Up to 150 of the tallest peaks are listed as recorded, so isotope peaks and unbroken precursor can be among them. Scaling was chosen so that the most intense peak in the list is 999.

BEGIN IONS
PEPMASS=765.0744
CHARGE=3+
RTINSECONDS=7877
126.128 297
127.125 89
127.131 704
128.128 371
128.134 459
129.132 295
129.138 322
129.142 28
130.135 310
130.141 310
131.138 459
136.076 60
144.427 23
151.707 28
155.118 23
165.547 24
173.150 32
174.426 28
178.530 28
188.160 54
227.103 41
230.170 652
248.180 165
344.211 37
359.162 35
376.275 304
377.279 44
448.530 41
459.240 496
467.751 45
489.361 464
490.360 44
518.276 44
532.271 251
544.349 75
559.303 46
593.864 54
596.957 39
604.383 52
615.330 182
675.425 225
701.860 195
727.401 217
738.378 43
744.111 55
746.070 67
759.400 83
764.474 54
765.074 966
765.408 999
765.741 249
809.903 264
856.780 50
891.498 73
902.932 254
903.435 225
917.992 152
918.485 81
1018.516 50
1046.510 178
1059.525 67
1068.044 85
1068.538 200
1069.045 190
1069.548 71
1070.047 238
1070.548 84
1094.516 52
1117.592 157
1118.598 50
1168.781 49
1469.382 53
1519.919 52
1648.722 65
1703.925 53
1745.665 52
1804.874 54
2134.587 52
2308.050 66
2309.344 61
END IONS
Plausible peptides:
1. [+229.1629]-NDVGYRELPETDADLK[+229.1629] - almost certain, 99%
Modified residues: a TMT 6/10/11-plex tag on the N-terminus and a TMT 6/10/11-plex tag on K16; Intensity explained: 79%; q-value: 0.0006; Source protein: Histone PARylation factor 1 (HPF1, Q9NWY4); Residues: 234-249; Neutral mass: 2292.201 Da; Order not fixed by the main ion series: V3-G4, Y5-R6, P9-E10, T11-D12
Labelled peaks: y1 +K[+229.1629] at 376.275, y2 +L at 489.361, y3 +D at 604.383, y4 +A at 675.425, y6 +TD at 891.498, y8 +PE at 1117.592, y8++ at 559.303, y14++ at 917.992, b1 +[+229.1629]-N at 344.211, b2 +D at 459.240, b4 +VG at 615.330, b6++ +YR at 467.751, b7++ +E at 532.271, b10++ +LPE at 701.860, b12++ +TD at 809.903, b14 +AD at 1804.874, b14++ at 902.932, b7-NH3 at 1046.510, precursor-NH3+++ at 759.400, precursor+++ at 765.074, int(PE) at 227.103, Imm-Y at 136.076, intact tag at 230.170, reporter ion at 126.128, reporter ion at 127.125, reporter ion at 127.131, reporter ion at 128.128, reporter ion at 128.134, reporter ion at 129.132, reporter ion at 129.138, reporter ion at 129.142, reporter ion at 130.135, reporter ion at 130.141, reporter ion at 131.138, y1 iso1 at 377.279, y2 iso1 at 490.360, precursor+++ iso1 at 765.408, precursor+++ iso2 at 765.741, b14++ iso1 at 903.435, y8 iso1 at 1118.598

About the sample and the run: The biological material was derived from Homo sapiens. The protein sample was treated with trypsin for digestion. Fragmentation by HCD; spectra measured on Q Exactive.